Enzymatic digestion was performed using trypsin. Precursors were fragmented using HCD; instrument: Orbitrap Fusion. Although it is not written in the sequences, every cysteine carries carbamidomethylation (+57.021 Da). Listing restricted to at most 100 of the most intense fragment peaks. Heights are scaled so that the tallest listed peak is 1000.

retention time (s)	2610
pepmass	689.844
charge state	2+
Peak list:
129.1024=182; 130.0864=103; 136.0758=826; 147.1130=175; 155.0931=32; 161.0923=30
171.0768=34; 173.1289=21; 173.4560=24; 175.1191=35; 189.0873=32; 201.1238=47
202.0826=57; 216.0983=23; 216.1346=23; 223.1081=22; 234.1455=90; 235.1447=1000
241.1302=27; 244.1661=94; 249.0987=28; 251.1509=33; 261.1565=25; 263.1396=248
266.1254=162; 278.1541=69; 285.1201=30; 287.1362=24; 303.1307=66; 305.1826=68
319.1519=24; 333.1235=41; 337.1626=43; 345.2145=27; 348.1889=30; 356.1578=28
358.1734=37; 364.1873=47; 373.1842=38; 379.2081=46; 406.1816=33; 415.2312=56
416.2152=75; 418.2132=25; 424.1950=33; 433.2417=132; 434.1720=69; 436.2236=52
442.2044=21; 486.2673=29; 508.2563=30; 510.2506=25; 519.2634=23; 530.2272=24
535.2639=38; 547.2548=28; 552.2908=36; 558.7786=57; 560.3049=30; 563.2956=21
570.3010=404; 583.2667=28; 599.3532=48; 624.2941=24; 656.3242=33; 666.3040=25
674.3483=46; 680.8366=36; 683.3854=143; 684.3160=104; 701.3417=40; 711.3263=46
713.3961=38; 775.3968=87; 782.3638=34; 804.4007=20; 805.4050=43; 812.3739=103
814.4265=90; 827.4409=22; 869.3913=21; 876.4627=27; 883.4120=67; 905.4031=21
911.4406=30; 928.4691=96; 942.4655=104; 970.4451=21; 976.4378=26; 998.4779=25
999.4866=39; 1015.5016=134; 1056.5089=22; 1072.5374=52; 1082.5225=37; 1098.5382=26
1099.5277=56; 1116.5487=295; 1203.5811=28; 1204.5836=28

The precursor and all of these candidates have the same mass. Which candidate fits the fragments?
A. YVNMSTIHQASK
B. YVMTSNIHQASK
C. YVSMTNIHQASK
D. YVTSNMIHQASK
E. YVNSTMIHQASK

The answer is YVTSNMIHQASK, option D.

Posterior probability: 99%
Peak assignments:
y1 +K 147.11
y2 +S 234.15
y3 +A 305.18
y4 +Q 433.24
y5 +H 570.30
y6 +I 683.39
y7 +M 814.43
y8 +N 928.47
y9 +S 1015.50
y9²⁺ 508.26
y10 +T 1116.55
y10²⁺ 558.78
b2 +YV 263.14
b3 +T 364.19
y1-H2O 129.10
y1-NH3 130.09
y2-H2O 216.13
y4-H2O 415.23
y4-NH3 416.22
y5-H2O 552.29
y8-NH3 911.44
y9-NH3 998.48
y10-H2O 1098.54
y10-NH3 1099.53
b5-H2O 547.25
a2 235.14
parent-H2O²⁺ 680.84
TS-CO internal 161.09
TS-H2O internal 171.08
VT-CO internal 173.13
TS internal 189.09
VT internal 201.12
SN internal 202.08
IH internal 251.15
HQ internal 266.13
TSN-H2O internal 285.12
QAS internal 287.14
TSN internal 303.13
SNM internal 333.12
HQA internal 337.16
IHQ internal 379.21
HQAS internal 424.20
TSNM internal 434.17
MIHQ internal 510.25
immonium Y 136.08